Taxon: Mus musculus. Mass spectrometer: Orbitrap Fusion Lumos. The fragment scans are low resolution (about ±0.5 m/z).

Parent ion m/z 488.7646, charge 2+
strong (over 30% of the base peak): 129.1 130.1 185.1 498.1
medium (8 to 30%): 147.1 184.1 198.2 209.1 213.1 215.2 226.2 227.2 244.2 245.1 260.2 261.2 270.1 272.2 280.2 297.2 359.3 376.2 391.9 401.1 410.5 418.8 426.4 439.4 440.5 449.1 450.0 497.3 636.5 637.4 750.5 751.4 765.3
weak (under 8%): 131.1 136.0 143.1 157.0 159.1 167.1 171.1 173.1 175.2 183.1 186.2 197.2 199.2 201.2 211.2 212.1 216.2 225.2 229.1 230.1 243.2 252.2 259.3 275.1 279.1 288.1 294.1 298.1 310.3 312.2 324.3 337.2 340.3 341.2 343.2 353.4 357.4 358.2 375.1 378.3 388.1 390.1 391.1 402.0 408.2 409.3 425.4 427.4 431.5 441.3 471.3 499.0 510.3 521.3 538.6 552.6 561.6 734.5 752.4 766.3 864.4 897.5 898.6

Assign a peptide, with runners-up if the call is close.
KPNLS[Phospho]PLK
Match probability: 0.90
Other candidates: KPLNS[Phospho]IPK (prob. 0.10)

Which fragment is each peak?
147.1 = y1, 260.2 = y2, 357.4 = y3, 226.2 = b2, 129.1 = y1-H2O, 243.2 = y2-NH3, 426.4 = y4-H3PO4, 750.5 = y7-H3PO4, 209.1 = b2-NH3, 198.2 = a2, 312.2 = a3, 376.2 = y6++ or y7-H3PO4++, 427.4 = y4-H3PO4 isotope

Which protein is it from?
Tetratricopeptide repeat protein 41 (Ttc41, Q692V3), residues 530 to 537.

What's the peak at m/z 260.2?
The signal at m/z 260.2 corresponds to y2, namely the last 2 residues (LK), charge 1+.